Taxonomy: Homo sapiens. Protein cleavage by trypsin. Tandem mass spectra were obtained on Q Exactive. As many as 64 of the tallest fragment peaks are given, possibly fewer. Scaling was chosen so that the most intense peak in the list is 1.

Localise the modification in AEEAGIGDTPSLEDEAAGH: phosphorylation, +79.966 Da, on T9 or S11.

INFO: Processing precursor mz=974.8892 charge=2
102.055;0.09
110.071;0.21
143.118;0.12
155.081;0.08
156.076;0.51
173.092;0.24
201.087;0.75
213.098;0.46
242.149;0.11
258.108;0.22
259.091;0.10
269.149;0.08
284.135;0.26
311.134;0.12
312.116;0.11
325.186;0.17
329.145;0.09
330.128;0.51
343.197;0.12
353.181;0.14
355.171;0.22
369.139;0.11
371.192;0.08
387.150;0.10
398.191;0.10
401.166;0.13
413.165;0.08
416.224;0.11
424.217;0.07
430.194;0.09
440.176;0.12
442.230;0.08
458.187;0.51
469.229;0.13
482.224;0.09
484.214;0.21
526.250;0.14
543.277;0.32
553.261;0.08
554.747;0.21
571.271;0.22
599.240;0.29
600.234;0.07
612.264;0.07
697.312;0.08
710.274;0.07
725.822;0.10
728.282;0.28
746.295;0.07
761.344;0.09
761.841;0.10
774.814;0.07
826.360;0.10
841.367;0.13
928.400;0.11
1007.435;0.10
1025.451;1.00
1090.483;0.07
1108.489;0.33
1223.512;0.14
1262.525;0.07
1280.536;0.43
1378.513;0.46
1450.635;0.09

The assignment to T9 agrees with y9 at 928.400 and y10 at 1025.451, while the assignment to S11 does not. The modification is placed on T9, which gives AEEAGIGDT(ph)PSLEDEAAGH.

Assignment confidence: very strong, 99%
Matched peaks:
102.06,Imm-E
110.07,Imm-H
156.08,y1
173.09,a2
201.09,b2
213.10,y2
242.15,AGI internal
258.11,EAG internal
259.09,EE internal
284.14,y3
312.12,b3-H2O
329.15,EAAG internal
330.13,b3
355.17,y4
371.19,EAGI internal
387.15,EEAG internal
401.17,b4
430.19,a5
440.18,b5-H2O
458.19,b5
484.21,y5
543.28,a6
553.26,b6-H2O
554.75,y11-H3PO4++
571.27,b6
599.24,y6
612.26,y12-H3PO4++
697.31,y14-H3PO4++
710.27,y7-H2O
725.82,y15-H3PO4++
728.28,y7
746.30,y14++
761.34,y16-H3PO4++
761.84,y16-H3PO4++ iso1
774.81,y15++
826.36,b9-H3PO4
841.37,y8
928.40,y9
1007.44,y10-H2O
1025.45,y10
1108.49,y11-H3PO4
1223.51,y12-H3PO4
1280.54,y13-H3PO4
1378.51,y13
1450.64,y15-H3PO4